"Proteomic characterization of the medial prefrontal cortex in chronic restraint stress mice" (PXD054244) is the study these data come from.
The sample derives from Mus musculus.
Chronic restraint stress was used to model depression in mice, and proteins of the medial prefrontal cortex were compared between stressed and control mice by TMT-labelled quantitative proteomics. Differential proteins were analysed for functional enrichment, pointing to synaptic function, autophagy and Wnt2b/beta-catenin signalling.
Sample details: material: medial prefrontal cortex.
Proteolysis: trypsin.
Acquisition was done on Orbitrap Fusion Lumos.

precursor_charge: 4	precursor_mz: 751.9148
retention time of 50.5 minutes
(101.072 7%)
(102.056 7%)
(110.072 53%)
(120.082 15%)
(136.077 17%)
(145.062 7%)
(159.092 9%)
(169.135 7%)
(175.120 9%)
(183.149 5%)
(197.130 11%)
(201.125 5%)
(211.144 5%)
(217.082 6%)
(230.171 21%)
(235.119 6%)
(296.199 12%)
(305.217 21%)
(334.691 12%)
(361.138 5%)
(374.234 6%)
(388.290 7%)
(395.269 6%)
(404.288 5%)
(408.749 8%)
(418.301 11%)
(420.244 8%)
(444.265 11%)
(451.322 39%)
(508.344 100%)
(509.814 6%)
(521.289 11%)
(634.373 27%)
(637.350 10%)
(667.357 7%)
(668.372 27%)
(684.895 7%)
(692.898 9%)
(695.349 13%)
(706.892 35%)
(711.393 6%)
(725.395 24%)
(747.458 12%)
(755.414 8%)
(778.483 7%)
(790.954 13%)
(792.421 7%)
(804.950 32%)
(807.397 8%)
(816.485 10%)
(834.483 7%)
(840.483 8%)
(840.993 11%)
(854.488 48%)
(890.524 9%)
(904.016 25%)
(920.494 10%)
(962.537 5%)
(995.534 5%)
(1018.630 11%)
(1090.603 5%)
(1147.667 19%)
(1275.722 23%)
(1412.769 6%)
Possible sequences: {"(+304.21)-DTILSAIEQHPVVVISGDTGC(+57.02)GK(+304.21)": 0.99}
Modifications: a TMTpro tag on the N-terminus, carbamidomethylation on C21 and a TMTpro tag on K23
Calculated monoisotopic mass: 3003.6196 Da
Error: +3.5 ppm
Matched intensity: 71%
Cleavages seen: 17 of 22
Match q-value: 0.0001
Observed mass: 3003.630 Da
Fragment assignments: Q immonium (101.07), E immonium (102.06), H immonium (110.07), internal SG (145.06), internal PV-CO (169.14), internal PV (197.13), internal LS (201.13), internal DT (217.08), internal HP (235.12), internal PVV (296.20), tag ion (305.22), y3++ (334.69), internal SGDT (361.14), internal PVVV (395.27), b1+ (420.24), y1+ (451.32), y2+ (508.34), b2+ (521.29), b3+ (634.37), y3+ (668.37), b10++ (706.89), y4+ (725.40), b4+ (747.46), b11++ (755.41), b12++ (804.95), b5-H2O+ (816.49), b5+ (834.48), b13++ (854.49), b14++ (904.02), y15-H2O++ (920.49), b7+ (1018.63), b8+ (1147.67), b9+ (1275.72), b10+ (1412.77)